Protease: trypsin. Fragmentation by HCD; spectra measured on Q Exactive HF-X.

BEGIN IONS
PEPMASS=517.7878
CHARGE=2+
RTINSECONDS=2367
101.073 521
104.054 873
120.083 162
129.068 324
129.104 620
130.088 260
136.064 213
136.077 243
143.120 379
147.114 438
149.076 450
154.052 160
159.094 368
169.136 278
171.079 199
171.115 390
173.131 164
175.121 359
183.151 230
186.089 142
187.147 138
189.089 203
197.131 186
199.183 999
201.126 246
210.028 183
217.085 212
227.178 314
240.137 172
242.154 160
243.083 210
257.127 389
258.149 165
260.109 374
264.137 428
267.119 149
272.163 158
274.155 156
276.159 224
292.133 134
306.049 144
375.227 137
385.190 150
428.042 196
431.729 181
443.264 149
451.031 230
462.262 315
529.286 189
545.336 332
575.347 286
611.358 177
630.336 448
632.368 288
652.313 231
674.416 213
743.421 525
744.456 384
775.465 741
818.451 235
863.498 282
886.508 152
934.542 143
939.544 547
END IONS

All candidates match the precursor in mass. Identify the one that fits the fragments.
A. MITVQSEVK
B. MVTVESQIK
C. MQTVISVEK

Answer: C
Match counts for b and y ions: 3 for A, 1 for B and 8 for C.

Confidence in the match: very strong
Peak annotations: 147.114 -> y1 | 276.159 -> y2 | 375.227 -> y3 | 462.262 -> y4 | 575.347 -> y5 | 674.416 -> y6 | 775.465 -> y7 | 260.109 -> b2 | 129.104 -> y1-H2O | 130.088 -> y1-NH3 | 258.149 -> y2-H2O | 443.264 -> y8-H2O++ | 243.083 -> b2-NH3 | 101.073 -> Q immonium | 104.054 -> M immonium